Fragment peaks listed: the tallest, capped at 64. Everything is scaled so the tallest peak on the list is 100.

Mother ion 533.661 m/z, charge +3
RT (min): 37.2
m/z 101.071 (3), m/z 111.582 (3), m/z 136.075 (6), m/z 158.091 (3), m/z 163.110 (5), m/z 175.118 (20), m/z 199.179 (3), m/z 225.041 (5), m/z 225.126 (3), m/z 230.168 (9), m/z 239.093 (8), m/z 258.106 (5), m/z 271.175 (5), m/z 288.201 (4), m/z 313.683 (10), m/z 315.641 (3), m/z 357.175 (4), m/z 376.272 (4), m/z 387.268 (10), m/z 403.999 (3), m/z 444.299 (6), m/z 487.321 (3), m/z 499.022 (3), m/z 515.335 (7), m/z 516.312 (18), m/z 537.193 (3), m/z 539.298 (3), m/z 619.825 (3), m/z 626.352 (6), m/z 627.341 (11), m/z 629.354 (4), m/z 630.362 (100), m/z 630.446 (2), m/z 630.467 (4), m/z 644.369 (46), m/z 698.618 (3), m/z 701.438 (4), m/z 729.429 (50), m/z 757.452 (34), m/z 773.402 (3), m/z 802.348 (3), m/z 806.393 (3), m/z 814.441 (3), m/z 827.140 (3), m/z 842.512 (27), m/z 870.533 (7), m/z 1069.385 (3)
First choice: (+229.16)-TLADVLIQEVIR - 0.99
Modified residues: a TMT 6/10/11-plex tag on the N-terminus
Elemental formula: C69[13C]4H128N17[15N]O21
Theoretical neutral mass: 1597.9606 Da
Order not fixed by the main ion series: T1-L2
Ion assignments: 630.362 b4, 729.429 b5, 644.369 y5, 757.452 y6, 842.512 b6, 175.118 y1, 516.312 y4, 627.341 y5-17, 387.268 y3, 313.683 y5-18^2+, 230.168 cleaved tag, 515.335 b3, 870.533 y7, 444.299 b2, 626.352 y5-18, 258.106 int. QE, 271.175 y2-17, 288.201 y2, 357.175 int. QEV, 701.438 a5, 158.091 y1-17, 101.071 immonium Q

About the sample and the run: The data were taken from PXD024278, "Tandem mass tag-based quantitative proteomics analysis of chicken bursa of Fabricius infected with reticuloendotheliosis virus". The sample was prepared from Gallus gallus. Sample details: strain: specific-pathogen-free chicken; material: bursa of Fabricius; fraction: 8. Digested with trypsin. Instrument = Q Exactive Plus; fragmentation = HCD.